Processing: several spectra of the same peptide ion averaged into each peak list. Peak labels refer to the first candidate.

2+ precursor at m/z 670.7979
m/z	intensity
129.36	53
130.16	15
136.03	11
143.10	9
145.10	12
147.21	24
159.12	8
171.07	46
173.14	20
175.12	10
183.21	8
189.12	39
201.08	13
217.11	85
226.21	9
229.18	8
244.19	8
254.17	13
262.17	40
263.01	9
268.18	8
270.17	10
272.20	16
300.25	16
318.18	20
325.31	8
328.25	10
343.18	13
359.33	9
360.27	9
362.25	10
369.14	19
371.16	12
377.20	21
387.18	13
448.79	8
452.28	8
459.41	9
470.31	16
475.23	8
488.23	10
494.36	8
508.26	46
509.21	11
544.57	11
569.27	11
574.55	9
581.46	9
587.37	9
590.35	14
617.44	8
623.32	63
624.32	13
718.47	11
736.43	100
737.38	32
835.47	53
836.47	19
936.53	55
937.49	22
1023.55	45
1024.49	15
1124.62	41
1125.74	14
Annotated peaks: y1 (147.21), a2 (189.12), b2 (217.11), y2-H2O (244.19), y2 (262.17), b3-H2O (300.25), b3 (318.18), y3 (377.20), b4-H2O (387.18), b5-H2O (488.23), y4 (508.26), y4 iso1 (509.21), b6-H2O (587.37), y5 (623.32), y5 iso1 (624.32), b7 (718.47), y6 (736.43), y6 iso1 (737.38), y7 (835.47), y7 iso1 (836.47), y8 (936.53), y8 iso1 (937.49), y9 (1023.55), y9 iso1 (1024.49), y10 (1124.62), y10 iso1 (1125.74)
Possible identities:
  TDTSTVLDMDDK (0.99)
Monoisotopic mass: 1339.5813 Da
Intensity explained: 63%
Bonds covered: 10 of 11

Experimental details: Sample organism: Zea mays. The experiment used HCD for fragmentation. Expect fragment mass errors of up to 0.5 m/z.